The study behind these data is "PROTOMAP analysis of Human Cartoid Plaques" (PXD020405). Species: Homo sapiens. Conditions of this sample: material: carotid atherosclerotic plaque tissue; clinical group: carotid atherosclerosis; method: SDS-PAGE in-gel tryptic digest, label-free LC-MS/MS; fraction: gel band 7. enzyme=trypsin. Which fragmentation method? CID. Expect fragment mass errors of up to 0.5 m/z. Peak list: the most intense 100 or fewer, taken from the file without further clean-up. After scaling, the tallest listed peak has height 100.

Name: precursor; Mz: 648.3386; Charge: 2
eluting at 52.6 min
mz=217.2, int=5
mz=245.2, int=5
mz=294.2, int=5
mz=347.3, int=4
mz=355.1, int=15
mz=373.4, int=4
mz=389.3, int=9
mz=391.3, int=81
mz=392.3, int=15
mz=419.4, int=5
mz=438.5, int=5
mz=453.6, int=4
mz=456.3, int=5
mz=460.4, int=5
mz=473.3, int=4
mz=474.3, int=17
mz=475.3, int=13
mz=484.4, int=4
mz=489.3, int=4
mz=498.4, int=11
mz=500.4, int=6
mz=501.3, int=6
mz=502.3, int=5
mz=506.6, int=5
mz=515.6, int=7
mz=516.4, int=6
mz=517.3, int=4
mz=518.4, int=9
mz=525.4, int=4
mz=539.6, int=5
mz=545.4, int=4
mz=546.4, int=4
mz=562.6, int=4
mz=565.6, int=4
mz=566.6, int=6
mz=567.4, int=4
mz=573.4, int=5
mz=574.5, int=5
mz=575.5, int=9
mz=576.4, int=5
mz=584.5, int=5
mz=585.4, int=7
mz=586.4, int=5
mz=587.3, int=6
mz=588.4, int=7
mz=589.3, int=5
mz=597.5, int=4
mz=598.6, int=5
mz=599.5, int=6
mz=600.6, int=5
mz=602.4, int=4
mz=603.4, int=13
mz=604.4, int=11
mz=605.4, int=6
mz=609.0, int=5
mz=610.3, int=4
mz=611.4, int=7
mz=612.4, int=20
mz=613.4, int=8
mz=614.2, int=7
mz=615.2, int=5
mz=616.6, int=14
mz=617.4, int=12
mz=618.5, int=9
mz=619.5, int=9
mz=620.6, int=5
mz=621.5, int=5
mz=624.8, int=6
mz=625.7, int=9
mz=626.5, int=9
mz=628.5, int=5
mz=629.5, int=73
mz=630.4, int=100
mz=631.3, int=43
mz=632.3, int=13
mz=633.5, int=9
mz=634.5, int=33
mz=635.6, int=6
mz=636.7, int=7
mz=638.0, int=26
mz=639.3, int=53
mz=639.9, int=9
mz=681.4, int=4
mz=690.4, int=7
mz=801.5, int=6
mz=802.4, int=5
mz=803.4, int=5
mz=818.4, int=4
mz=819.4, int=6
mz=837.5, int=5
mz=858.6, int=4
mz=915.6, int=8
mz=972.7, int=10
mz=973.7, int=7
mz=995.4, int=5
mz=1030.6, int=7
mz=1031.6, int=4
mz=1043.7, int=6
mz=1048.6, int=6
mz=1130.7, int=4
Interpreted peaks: 347.3: y3, 460.4: y4, 588.4: y5, 801.5: y7, 858.6: y8, 915.6: y9, 972.7: y10, 1043.7: y11, 1130.7: y12, 1048.6: b11, 575.5: b12++, 818.4: b9-H2O, 819.4: b9-NH3, 1030.6: b11-H2O, 639.3: p-H2O++, 973.7: y10 M+1
Sequences that fit:
* [Formyl]-HSAGGGNVQIVTK [70%]
* HS[Formyl]AGGGNVQIVTK [15%]
Source protein: Isoform 4 of Microtubule-associated protein 2 (MAP2, P11137-4) | Protein's organism: Homo sapiens